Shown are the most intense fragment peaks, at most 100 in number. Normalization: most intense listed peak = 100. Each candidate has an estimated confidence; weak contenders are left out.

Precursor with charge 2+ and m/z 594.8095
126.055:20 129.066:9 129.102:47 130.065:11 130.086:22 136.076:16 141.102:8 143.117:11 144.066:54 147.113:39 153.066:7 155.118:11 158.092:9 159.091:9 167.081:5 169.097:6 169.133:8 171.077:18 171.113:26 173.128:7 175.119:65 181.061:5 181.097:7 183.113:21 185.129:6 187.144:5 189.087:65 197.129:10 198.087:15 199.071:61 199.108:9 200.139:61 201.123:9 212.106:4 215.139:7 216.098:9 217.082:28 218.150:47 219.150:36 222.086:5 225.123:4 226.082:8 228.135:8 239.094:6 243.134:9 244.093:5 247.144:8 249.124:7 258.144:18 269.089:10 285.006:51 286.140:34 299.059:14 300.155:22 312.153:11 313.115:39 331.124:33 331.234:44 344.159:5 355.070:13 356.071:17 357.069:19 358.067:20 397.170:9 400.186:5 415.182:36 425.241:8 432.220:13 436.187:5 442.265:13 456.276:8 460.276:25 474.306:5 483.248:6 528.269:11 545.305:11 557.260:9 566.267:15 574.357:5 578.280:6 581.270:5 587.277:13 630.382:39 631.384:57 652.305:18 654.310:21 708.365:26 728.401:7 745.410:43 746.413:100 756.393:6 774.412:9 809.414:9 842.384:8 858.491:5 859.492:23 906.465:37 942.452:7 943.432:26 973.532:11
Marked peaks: 147.113 [y1] | 218.150 [y2] | 331.234 [y3] | 460.276 [y4] | 630.382 [y6] | 745.410 [y7] | 858.491 [y8] | 217.082 [b2] | 331.124 [b3] | 129.102 [y1-H2O] | 130.086 [y1-NH3] | 200.139 [y2-H2O] | 201.123 [y2-NH3] | 442.265 [y4-H2O] | 199.071 [b2-H2O] | 313.115 [b3-H2O] | 189.087 [a2] | 286.140 [internal-IDG] | 300.155 [internal-GLE] | 415.182 [internal-DGLE]
Best match: DTNIDGLELAK, almost certain
Chemical formula: C50H85N13O20
Theoretical neutral mass: 1187.6034 Da
Error: +0.9 ppm
Intensity explained: 38%
Bonds covered: 8 of 10
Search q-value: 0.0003
Protein's organism: Priestia megaterium
Precursor neutral mass: 1187.604 Da
Order taken from the database: D1-T2, G6-L7

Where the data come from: The sample under study is from Priestia megaterium NBRC 15308 = ATCC 14581. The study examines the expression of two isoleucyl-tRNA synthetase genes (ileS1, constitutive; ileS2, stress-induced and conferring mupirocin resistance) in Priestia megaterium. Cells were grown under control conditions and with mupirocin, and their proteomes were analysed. Protease: trypsin. Instrument | Q Exactive.